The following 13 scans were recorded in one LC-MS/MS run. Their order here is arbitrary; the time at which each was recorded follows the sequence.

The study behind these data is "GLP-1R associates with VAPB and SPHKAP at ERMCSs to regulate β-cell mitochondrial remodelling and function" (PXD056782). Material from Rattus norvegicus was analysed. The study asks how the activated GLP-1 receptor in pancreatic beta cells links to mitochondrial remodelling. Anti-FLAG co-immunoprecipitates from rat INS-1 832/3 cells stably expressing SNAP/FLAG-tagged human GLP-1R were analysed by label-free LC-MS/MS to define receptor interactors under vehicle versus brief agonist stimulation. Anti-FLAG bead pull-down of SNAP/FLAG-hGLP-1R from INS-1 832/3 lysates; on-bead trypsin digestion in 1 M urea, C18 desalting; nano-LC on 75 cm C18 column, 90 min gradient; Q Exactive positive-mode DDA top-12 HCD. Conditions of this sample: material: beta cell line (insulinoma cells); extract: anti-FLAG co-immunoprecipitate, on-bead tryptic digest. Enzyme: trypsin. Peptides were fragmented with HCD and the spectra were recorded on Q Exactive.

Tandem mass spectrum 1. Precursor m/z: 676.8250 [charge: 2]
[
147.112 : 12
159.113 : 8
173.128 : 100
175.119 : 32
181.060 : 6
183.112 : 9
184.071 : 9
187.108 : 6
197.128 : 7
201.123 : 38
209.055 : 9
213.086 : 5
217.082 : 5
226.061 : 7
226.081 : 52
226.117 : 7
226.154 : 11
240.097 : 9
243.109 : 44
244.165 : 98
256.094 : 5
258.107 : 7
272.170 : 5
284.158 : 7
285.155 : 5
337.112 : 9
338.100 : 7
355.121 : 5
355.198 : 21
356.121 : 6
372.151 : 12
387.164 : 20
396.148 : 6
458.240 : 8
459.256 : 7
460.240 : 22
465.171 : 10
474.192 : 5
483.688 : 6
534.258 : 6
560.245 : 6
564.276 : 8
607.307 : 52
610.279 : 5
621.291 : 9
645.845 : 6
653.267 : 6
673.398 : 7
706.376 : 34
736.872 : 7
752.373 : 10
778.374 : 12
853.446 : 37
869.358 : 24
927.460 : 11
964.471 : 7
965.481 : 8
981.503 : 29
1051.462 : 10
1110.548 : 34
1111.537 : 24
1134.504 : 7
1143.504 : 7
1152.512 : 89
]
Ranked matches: {"NQEQFVFSEPK": 0.99}
Fragment annotation:
147.11 y1
217.08 internal-SE
226.08 b2-NH3
226.15 y2-H2O
240.10 internal-QE-H2O
243.11 b2
244.17 y2
258.11 internal-QE
355.12 b3-NH3
355.20 y3-H2O
372.15 b3
460.24 y4
607.31 y5
706.38 y6
853.45 y7
964.47 y8-NH3
965.48 y8-NH3 isotope
981.50 y8
1110.55 y9
RT: 66.6 min

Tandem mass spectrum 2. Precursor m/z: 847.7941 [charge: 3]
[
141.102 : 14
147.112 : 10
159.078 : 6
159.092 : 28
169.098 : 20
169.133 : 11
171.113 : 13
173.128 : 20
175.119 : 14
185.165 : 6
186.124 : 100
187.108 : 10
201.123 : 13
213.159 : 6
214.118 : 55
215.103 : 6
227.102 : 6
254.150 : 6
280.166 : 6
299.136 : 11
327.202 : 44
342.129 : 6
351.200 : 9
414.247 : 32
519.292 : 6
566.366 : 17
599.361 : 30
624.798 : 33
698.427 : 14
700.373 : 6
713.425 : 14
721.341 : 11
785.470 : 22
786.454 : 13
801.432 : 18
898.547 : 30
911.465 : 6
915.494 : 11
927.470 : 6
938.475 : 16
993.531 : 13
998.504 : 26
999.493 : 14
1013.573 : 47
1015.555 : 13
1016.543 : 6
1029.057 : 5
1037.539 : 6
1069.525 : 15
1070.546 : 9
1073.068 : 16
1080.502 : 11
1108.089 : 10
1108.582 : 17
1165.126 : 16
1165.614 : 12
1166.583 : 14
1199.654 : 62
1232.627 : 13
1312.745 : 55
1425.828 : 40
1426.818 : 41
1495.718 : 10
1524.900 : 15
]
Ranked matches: {"NVLASASADSTVILWDLSVGKPAAR": 0.99}
Fragment annotation:
141.10 internal-PA-CO
159.08 internal-AS
159.09 imm. W
169.10 internal-PA
173.13 internal-TV-CO
175.12 y1
185.17 internal-VL-CO
186.12 a2
187.11 internal-SV
201.12 internal-TV
213.16 internal-VL
214.12 b2
327.20 b3
414.25 y4
599.36 y6
698.43 y7
713.43 y13++
785.47 y8
898.55 y9
993.53 y19++
999.49 b11-H2O
1013.57 y10
1029.06 y20++
1108.09 y22++
1108.58 y22++ isotope
1199.65 y11
1312.75 y12
1425.83 y13
1524.90 y14
RT: 97.2 min

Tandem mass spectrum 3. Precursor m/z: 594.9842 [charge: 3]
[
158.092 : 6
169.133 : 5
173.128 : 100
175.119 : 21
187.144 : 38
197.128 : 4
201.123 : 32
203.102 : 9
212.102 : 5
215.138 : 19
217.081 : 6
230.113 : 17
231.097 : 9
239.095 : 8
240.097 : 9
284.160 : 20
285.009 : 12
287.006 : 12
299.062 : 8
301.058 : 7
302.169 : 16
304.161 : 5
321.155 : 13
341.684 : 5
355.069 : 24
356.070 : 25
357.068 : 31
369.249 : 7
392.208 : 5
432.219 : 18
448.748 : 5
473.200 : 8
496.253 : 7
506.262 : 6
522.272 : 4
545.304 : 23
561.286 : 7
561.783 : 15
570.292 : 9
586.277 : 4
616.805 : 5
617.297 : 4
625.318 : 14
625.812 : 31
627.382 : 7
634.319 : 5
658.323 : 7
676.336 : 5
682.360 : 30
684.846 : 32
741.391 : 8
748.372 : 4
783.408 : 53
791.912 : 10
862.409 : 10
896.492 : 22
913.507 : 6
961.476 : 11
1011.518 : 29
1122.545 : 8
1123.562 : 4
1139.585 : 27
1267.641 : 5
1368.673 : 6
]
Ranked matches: {"SLTLTQQDITHLQER": 0.99}
Fragment annotation:
158.09 y1-NH3
173.13 a2
175.12 y1
187.14 internal-LT-CO
197.13 internal-LT-H2O
201.12 b2
212.10 internal-TQ-H2O
215.14 internal-LT
230.11 internal-TQ
284.16 b3-H2O
302.17 b3
304.16 y2
341.68 y5++
392.21 y6++
432.22 y3
448.75 y7++
473.20 internal-TQQD
506.26 y8++
545.30 y4
561.29 y9-H2O++
561.78 y9-NH3++
570.29 y9++
625.32 y10-H2O++
625.81 y10-NH3++
634.32 y10++
676.34 y11-NH3++
682.36 y5
684.85 y11++
741.39 y12++
783.41 y6
791.91 y13++
896.49 y7
1011.52 y8
1122.55 y9-NH3
1139.59 y9
1267.64 y10
1368.67 y11
RT: 66.9 min

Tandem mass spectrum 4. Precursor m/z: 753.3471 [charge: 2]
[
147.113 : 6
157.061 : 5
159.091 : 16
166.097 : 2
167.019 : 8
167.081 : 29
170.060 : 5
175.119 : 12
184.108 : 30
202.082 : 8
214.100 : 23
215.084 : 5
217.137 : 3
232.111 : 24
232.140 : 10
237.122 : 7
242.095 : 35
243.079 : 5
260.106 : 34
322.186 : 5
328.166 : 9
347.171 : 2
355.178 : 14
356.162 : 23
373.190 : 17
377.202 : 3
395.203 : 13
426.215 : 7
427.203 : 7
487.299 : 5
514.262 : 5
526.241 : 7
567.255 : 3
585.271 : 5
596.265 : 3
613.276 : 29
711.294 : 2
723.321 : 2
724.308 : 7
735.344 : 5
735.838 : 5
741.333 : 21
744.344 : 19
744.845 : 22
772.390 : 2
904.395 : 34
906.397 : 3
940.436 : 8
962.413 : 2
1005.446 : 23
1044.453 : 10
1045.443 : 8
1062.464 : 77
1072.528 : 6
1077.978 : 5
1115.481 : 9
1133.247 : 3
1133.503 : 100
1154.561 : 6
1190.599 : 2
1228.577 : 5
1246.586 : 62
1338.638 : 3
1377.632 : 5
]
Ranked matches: {"QMIAGTYQSMYGR": 0.99}
Fragment annotation:
175.12 y1
232.11 a2
232.14 y2
242.10 b2-H2O
243.08 b2-NH3
260.11 b2
355.18 b3-H2O
356.16 b3-NH3
373.19 b3
395.20 y3
426.22 b4-H2O
427.20 b4-NH3
526.24 y4
567.26 y10++
585.27 b6-NH3
613.28 y5
723.32 y6-H2O
724.31 y6-NH3
741.33 y6
744.34 p-H2O++
744.85 p-H2O++ isotope
904.40 y7
1005.45 y8
1044.45 y9-H2O
1045.44 y9-NH3
1062.46 y9
1115.48 y10-H2O
1133.50 y10
1228.58 y11-H2O
1246.59 y11
1377.63 y12
RT: 65.6 min

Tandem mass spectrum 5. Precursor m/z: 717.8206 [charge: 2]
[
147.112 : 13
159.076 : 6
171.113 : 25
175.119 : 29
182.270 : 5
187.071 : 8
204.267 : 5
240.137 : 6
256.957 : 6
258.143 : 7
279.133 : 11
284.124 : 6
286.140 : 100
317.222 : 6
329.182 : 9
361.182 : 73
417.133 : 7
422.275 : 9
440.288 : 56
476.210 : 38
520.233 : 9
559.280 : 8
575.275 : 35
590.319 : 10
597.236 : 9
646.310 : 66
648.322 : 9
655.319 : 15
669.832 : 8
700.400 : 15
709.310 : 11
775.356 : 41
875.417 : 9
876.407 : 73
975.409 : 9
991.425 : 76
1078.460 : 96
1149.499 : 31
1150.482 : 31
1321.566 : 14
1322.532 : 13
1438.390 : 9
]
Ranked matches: {"LGDASDTEAVDGER": 0.99}
Fragment annotation:
159.08 internal-AS
171.11 b2
175.12 y1
187.07 internal-DA
258.14 a3
286.14 b3
361.18 y3
476.21 y4
575.28 y5
646.31 y6
709.31 p-NH3++
775.36 y7
876.41 y8
991.43 y9
1078.46 y10
1149.50 y11
RT: 47.1 min

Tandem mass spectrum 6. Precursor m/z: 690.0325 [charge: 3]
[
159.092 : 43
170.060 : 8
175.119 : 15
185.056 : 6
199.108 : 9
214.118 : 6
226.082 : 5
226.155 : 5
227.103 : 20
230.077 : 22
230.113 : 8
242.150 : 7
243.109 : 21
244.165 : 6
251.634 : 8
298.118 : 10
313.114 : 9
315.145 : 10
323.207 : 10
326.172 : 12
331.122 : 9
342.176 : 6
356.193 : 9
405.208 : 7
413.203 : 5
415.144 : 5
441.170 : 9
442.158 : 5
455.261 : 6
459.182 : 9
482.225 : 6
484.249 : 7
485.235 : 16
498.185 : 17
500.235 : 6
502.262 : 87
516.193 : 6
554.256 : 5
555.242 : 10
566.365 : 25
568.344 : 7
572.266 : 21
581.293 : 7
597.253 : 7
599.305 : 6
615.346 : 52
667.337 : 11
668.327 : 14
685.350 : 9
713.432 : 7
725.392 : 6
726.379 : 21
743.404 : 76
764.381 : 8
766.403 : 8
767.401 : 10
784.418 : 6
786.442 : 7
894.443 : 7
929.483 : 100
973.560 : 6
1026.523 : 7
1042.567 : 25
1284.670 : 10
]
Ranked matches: {"DNTQLLVNQLWQLPTER": 0.99}
Fragment annotation:
159.09 imm. W
175.12 y1
199.11 internal-PT
214.12 internal-VN
230.08 b2
230.11 internal-TQ
242.15 internal-QL
243.11 internal-NQ
251.63 y4++
313.11 b3-H2O
315.15 internal-WQ
331.12 b3
342.18 internal-VNQ
356.19 internal-NQL
405.21 y3
441.17 b4-H2O
442.16 b4-NH3
455.26 internal-LVNQ
459.18 b4
484.25 y4-H2O
485.24 y4-NH3
502.26 y4
554.26 b5-H2O
555.24 b5-NH3
572.27 b5
615.35 y5
667.34 b6-H2O
668.33 b6-NH3
685.35 b6
725.39 y6-H2O
726.38 y6-NH3
743.40 y6
766.40 b7-H2O
784.42 b7
929.48 y7
1026.52 b9
1042.57 y8
1284.67 y10
RT: 105.5 min

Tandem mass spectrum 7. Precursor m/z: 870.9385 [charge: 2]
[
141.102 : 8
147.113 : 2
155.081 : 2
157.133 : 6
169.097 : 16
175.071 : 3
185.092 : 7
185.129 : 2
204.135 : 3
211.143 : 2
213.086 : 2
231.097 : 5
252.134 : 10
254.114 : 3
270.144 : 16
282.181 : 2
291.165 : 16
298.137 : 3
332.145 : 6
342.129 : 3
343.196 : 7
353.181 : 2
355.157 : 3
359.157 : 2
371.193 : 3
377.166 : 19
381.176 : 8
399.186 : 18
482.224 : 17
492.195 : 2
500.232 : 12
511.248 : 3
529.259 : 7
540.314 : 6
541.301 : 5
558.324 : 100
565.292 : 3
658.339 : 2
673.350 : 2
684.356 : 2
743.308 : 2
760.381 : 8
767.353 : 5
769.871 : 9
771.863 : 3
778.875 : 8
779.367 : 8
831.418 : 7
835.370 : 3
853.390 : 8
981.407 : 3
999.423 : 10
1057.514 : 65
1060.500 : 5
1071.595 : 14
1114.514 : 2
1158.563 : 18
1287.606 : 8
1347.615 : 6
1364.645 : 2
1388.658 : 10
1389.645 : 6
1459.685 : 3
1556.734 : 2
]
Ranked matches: {"ALPATETPEASDPGISGK": 0.99}
Fragment annotation:
141.10 internal-PA-CO
147.11 y1
155.08 internal-PG
157.13 a2
169.10 internal-PA
185.09 internal-DP-CO
185.13 b2
204.14 y2
211.14 internal-LP
213.09 internal-DP
231.10 internal-TE
252.13 internal-PAT-H2O
270.14 internal-PAT
282.18 b3
291.17 y3
298.14 internal-PEA
332.15 internal-TET
399.19 internal-PATE
500.23 internal-PATET
529.26 y11++
540.31 y6-H2O
541.30 y6-NH3
558.32 y6
565.29 b6-H2O
673.35 y7
684.36 b7
760.38 y8
769.87 y16-H2O++
778.88 y16++
831.42 y9
1057.51 y11
1158.56 y12
1287.61 y13
1388.66 y14
1459.69 y15
1556.73 y16
RT: 58.7 min

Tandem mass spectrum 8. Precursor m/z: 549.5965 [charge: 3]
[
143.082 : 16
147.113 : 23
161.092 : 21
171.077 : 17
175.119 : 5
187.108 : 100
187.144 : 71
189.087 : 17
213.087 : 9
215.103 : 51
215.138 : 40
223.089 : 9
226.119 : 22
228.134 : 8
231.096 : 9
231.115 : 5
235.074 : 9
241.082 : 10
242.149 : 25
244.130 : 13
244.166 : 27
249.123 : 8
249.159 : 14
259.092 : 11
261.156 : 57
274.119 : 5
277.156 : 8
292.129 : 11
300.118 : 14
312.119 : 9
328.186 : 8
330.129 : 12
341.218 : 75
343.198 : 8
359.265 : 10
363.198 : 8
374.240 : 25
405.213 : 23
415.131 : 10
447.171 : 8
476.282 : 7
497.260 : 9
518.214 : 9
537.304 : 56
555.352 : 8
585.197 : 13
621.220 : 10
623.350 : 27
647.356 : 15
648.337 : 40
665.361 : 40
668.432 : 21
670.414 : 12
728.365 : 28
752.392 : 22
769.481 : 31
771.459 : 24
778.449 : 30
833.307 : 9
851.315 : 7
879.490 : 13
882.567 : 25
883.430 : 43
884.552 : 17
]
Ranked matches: {"STEEACFTLQYLNK": 0.99}
Fragment annotation:
147.11 y1
161.09 a2
171.08 b2-H2O
189.09 b2
244.13 y2-NH3
261.16 y2
300.12 b3-H2O
312.12 internal-EEA-H2O
330.13 internal-EEA
343.20 internal-TLQ
374.24 y3
405.21 internal-LQY
447.17 b4
518.21 b5
537.30 y4
621.22 b6
648.34 y5-NH3
665.36 y5
778.45 y6
879.49 y7
RT: 86.4 min

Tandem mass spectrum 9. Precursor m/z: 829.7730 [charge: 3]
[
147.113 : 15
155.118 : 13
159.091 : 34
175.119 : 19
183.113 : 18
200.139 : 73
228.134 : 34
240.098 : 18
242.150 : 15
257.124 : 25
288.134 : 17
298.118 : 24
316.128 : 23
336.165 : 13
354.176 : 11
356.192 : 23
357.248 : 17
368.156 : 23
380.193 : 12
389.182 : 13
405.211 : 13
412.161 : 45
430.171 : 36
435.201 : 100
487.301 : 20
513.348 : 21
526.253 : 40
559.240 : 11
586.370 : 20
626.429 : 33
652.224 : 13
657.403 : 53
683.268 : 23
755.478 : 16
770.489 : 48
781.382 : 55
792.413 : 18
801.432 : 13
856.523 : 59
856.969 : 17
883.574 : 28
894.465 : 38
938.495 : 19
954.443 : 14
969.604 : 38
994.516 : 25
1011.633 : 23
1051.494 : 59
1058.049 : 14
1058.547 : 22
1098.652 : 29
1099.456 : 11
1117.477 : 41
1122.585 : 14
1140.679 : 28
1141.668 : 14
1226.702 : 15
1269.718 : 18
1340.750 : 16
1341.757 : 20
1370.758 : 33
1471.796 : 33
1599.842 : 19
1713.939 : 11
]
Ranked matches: {"NLQQQYLQMNQEITELRPLK": 0.99}
Fragment annotation:
147.11 y1
200.14 a2
228.13 b2
356.19 b3
357.25 y3
405.21 internal-QYL
513.35 y4
626.43 y5
755.48 y6
856.52 y7
856.97 y14++
938.50 y15++
969.60 y8
1058.05 y17-NH3++
1058.55 y17-NH3++ isotope
1098.65 y9
1226.70 y10
1340.75 y11
1341.76 y11 isotope
1471.80 y12
1599.84 y13
RT: 90.4 min

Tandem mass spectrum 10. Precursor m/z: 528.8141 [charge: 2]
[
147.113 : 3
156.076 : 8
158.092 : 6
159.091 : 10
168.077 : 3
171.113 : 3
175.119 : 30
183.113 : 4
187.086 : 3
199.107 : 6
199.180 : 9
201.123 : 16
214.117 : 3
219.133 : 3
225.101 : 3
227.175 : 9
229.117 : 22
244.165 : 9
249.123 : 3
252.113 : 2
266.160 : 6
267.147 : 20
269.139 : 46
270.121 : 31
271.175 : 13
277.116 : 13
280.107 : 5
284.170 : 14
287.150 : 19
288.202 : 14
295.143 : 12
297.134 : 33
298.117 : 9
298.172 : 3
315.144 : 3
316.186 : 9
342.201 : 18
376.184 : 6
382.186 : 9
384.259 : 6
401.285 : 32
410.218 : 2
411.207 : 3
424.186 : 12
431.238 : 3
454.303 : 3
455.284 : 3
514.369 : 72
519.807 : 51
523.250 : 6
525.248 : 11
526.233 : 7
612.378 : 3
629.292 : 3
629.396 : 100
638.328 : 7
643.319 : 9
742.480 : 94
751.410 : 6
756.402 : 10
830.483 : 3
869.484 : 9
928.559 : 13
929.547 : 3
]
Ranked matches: {"QWIDLLLR": 0.99}
Fragment annotation:
158.09 y1-NH3
159.09 imm. W
175.12 y1
199.18 internal-LL-CO
201.12 internal-ID-CO
227.18 internal-LL
229.12 internal-ID
271.18 y2-NH3
287.15 a2
288.20 y2
297.13 b2-H2O
298.12 b2-NH3
315.14 b2
342.20 internal-IDL
384.26 y3-NH3
401.29 y3
410.22 b3-H2O
455.28 internal-IDLL
514.37 y4
519.81 p-H2O++
525.25 b4-H2O
526.23 b4-NH3
629.40 y5
638.33 b5-H2O
742.48 y6
751.41 b6-H2O
928.56 y7
RT: 100.1 min

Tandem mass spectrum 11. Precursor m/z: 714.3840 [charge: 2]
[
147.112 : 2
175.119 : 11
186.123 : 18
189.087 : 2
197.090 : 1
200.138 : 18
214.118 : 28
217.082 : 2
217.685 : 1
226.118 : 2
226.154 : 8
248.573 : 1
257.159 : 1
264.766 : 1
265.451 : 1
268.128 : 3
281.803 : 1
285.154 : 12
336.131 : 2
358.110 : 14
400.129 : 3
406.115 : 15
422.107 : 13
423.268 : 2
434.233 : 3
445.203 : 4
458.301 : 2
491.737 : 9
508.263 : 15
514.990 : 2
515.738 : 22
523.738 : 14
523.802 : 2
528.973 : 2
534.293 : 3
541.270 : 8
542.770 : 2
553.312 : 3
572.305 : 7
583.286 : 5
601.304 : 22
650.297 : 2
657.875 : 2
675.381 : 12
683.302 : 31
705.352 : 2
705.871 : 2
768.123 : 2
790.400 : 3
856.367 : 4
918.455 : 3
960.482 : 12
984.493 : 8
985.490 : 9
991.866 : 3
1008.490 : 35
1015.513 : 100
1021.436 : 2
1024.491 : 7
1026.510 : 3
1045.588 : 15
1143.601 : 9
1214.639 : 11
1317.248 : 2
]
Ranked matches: {"NVAKPQDLQTTGR": 0.99}
Fragment annotation:
175.12 y1
186.12 a2
197.09 b2-NH3
200.14 internal-AK
214.12 b2
226.12 internal-PQ
226.15 internal-KP
257.16 a3
268.13 b3-NH3
285.15 b3
434.23 y4
508.26 y9++
572.31 y10++
675.38 y6
705.87 p-NH3++
790.40 y7
918.46 y8
1015.51 y9
1143.60 y10
1214.64 y11
RT: 39.3 min

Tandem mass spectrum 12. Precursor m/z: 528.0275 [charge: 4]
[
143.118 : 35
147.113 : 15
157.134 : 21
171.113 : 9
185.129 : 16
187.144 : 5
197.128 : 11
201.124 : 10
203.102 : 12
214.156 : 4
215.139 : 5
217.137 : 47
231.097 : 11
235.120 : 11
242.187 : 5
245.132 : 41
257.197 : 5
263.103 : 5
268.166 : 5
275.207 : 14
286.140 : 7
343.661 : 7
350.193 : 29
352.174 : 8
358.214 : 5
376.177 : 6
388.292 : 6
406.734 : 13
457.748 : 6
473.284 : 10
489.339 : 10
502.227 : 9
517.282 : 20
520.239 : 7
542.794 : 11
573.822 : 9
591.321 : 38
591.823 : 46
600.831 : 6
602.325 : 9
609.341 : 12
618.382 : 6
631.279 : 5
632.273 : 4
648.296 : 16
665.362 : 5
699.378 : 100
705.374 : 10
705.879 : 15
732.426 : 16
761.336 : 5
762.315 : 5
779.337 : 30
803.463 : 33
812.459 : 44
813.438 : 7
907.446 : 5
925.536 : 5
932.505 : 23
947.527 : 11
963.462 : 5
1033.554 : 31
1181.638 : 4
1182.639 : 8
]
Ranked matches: {"FDKEQMIALTEANETLKK": 0.99}
Fragment annotation:
147.11 y1
257.20 y2-H2O
263.10 b2
275.21 y2
388.29 y3
457.75 y8-H2O++
489.34 y4
502.23 b4-H2O
517.28 y9++
520.24 b4
573.82 y10++
600.83 y11-NH3++
609.34 y11++
618.38 y5
631.28 b5-NH3
648.30 b5
732.43 y6
761.34 b6-H2O
762.32 b6-NH3
779.34 b6
803.46 y7
932.51 y8
963.46 b8
1033.55 y9
RT: 68.5 min

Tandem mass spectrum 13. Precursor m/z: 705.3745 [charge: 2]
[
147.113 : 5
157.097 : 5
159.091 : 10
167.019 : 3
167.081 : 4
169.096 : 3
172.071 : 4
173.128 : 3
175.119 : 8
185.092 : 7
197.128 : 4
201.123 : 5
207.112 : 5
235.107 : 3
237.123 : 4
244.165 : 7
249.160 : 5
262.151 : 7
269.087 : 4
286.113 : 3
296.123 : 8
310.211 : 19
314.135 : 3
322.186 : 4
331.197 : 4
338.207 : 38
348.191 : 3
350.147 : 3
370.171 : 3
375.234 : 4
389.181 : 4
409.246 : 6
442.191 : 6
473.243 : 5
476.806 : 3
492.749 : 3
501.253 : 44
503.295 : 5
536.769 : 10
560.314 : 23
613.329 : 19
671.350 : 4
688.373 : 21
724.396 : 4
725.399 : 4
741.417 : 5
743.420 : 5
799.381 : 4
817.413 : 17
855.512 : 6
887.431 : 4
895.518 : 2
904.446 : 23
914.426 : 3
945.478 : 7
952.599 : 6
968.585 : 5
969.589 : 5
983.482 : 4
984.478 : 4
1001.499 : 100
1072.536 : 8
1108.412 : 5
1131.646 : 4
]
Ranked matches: {"(-17.03)-QLIAPSEQGGALSR": 0.99}
Fragment annotation:
157.10 internal-PS-CO
167.08 internal-PS-H2O
169.10 internal-AP
173.13 internal-LS-CO
175.12 y1
185.09 internal-PS
197.13 a2
201.12 internal-LS
207.11 b2-H2O
262.15 y2
296.12 internal-PSE-H2O
310.21 a3
314.14 internal-PSE
338.21 b3
375.23 y3
409.25 b4
442.19 internal-PSEQ
501.25 y10++
503.30 y5
536.77 y11++
560.31 y6
671.35 y7-NH3
688.37 y7
817.41 y8
904.45 y9
983.48 y10-H2O
984.48 y10-NH3
1001.50 y10
1072.54 y11
RT: 86.0 min